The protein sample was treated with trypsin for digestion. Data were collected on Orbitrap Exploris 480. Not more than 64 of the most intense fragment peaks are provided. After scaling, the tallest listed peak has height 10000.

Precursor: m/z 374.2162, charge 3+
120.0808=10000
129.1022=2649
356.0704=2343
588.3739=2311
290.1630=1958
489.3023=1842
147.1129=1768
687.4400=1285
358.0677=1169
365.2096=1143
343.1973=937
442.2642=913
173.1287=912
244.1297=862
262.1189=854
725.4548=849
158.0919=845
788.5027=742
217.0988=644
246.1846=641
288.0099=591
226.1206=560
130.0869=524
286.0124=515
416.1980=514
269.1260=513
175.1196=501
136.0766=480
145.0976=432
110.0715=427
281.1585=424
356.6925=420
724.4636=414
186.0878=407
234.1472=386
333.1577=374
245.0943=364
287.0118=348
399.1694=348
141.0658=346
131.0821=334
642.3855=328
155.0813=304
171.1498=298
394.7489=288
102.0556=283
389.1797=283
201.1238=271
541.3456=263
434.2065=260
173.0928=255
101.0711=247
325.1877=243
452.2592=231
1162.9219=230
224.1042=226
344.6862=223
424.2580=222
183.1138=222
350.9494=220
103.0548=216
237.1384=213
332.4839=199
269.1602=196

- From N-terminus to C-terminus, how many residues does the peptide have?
  10 residues.

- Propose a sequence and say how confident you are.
  FNATVVDKVK
Reliability: very high
Competing matches: n/a

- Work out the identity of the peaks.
  120.0808: immonium F | 129.1022: y1-H2O | 130.0869: y1-NH3 | 145.0976: int AT-CO | 147.1129: y1 | 155.0813: int AT-H2O | 158.0919: int NA-CO | 173.0928: int AT | 173.1287: int TV-CO | 183.1138: int TV-H2O | 186.0878: int NA | 201.1238: int TV | 244.1297: int DK | 245.0943: b2-NH3 | 246.1846: y2 | 262.1189: b2 | 333.1577: b3 | 343.1973: int VDK | 394.7489: y7 2+ | 416.1980: b4-H2O | 434.2065: b4 | 442.2642: int VVDK | 489.3023: y4 | 588.3739: y5 | 687.4400: y6 | 788.5027: y7

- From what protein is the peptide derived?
  Cysteine--tRNA ligase (YNL247W, P53852), residues 131 to 140.

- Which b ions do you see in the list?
  b2, b3 and b4.